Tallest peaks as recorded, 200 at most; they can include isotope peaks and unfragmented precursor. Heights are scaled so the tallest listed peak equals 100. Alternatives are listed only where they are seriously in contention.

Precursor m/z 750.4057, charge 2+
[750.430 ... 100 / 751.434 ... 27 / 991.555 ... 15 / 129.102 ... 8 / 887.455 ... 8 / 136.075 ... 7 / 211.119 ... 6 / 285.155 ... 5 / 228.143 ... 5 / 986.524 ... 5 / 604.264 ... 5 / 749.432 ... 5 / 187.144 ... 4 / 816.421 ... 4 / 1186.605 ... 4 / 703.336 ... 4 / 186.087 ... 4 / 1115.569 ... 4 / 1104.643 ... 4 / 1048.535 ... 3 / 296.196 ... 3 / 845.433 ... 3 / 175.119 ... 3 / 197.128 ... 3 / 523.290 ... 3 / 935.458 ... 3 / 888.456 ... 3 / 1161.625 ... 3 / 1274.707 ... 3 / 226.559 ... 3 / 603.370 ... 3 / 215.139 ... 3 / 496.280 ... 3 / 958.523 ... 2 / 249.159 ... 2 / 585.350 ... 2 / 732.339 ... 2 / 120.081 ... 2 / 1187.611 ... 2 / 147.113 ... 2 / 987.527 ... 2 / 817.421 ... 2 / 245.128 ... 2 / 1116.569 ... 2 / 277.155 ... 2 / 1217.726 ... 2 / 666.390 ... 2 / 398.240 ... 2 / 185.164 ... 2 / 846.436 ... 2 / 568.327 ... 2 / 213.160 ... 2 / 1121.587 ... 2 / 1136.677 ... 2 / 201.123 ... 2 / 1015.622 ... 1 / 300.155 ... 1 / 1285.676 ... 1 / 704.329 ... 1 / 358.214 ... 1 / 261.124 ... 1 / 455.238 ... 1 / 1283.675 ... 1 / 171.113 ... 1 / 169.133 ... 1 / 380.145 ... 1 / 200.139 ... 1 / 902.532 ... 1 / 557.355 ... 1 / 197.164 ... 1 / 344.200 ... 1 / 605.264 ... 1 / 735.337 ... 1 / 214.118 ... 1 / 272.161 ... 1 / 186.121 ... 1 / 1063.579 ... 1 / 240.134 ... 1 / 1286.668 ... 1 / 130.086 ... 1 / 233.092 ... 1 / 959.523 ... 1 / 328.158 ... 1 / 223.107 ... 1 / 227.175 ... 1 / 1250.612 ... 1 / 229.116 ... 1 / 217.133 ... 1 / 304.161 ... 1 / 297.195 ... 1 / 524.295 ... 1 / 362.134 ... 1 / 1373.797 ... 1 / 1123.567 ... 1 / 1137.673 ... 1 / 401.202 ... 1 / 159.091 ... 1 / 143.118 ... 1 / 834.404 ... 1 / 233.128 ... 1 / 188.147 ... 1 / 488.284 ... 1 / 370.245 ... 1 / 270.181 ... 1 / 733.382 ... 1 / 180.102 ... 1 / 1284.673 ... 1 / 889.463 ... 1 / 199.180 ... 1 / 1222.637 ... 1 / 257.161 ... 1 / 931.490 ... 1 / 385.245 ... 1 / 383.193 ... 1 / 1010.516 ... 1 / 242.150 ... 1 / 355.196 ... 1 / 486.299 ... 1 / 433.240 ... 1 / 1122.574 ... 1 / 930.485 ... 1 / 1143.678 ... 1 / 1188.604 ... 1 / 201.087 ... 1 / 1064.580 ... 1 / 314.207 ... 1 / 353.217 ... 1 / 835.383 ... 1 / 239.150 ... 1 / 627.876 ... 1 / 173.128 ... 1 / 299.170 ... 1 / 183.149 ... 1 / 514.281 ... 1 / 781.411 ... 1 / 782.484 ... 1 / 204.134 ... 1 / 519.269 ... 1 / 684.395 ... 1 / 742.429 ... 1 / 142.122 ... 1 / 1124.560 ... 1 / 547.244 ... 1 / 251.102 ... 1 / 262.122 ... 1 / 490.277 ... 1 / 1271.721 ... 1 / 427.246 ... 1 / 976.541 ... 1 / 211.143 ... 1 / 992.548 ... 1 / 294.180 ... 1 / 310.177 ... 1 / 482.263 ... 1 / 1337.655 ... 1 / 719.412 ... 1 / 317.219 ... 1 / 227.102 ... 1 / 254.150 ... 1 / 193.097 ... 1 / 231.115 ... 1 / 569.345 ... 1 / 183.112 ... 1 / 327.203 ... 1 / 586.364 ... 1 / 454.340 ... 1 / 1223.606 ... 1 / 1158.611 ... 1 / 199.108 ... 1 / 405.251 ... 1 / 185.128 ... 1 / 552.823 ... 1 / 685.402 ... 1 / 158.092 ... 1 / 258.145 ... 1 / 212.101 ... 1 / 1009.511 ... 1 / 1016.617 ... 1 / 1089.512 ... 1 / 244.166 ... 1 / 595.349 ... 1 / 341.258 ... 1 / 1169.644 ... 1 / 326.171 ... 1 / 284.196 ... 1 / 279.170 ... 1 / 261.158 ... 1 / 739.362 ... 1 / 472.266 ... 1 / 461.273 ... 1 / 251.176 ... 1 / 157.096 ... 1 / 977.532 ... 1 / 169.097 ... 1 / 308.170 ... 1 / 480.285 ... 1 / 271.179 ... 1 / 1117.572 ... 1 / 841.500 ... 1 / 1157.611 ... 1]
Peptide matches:
1. LTVAEVALVGNEER, 0.99
Modifications: none | Calculated monoisotopic mass: 1498.7991 Da | Mass error: -1.5 ppm | Bond coverage: 11 of 13 | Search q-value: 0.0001 | From protein: HAD-superfamily hydrolase, subfamily IIB (Ferpe_1868, H9UEH4) | Position in protein: 150-163 | Taxon: Fervidobacterium pennivorans | Precursor neutral mass: 1498.797 Da
Annotation: 175.119 y1, 304.161 y2, 547.244 y4, 604.264 y5, 703.336 y6, 816.421 y7, 887.455 y8, 986.524 y9, 1115.569 y10, 1186.605 y11, 1285.676 y12, 215.139 b2, 314.207 b3, 385.245 b4, 514.281 b5, 684.395 b7, 158.092 y1-NH3, 197.128 b2-H2O, 296.196 b3-H2O, 496.280 b5-H2O, 595.349 b6-H2O, 187.144 a2, 254.150 TVA-H2O internal, 270.181 LVG internal, 272.161 TVA internal, 284.196 VAL internal, 300.155 VAE internal, 401.202 TVAE internal, 188.147 a2 13C, 605.264 y5 13C, 685.402 b7 13C, 817.421 y7 13C, 888.456 y8 13C, 889.463 y8 13C2, 987.527 y9 13C, 1116.569 y10 13C, 1117.572 y10 13C2, 1187.611 y11 13C, 1286.668 y12 13C
Probably co-isolated: YSEYLLEDEAIR, charge 2, m/z 750.86; its peaks: 251.102 b2, 380.145 b3, 488.284 y4, 845.433 y7, 958.523 y8, 1121.587 y9, 1337.655 y11

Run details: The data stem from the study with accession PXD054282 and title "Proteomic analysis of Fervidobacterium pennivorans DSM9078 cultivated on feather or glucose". In terms of species, the sample is from Fervidobacterium pennivorans DSM 9078. The sample: strain: DSM 9078; genome: CP003260. The protease used was trypsin. Instrument used: Orbitrap Exploris 480.